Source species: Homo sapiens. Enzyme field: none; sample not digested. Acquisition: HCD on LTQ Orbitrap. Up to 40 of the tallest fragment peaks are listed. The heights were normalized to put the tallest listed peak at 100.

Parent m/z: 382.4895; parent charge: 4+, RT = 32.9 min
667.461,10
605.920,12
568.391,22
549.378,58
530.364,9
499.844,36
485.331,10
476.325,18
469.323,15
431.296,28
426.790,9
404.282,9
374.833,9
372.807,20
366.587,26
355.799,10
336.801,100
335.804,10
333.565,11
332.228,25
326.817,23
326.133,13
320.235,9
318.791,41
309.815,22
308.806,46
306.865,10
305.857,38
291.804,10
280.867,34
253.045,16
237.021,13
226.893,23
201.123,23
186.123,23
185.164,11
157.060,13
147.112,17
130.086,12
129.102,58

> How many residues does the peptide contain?
Residue count: 14.

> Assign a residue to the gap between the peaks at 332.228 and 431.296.
The two peaks differ by 99.068; this matches valine (V), residue mass 99.068.

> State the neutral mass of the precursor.
Computed: 1525.929 Da. Method: (m/z − 1.00728) × 4.

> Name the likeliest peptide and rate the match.
NSDIVIRAKVVGKK (near certain, 99%)

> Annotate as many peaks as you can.
129.102 y1-H2O; 130.086 y1-NH3; 147.112 y1; 332.228 y3; 333.565 y9^3+; 366.587 y10^3+; 404.282 y11^3+; 431.296 y4; 469.323 int(IRAK); 499.844 y9^2+; 530.364 y5; 549.378 y10^2+; 605.920 y11^2+

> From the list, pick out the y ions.
y1, y3, y4, y5, y9, y10 and y11.

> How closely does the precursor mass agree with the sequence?
By calculation the m/z is 382.4899, which means an error of -1.0 ppm.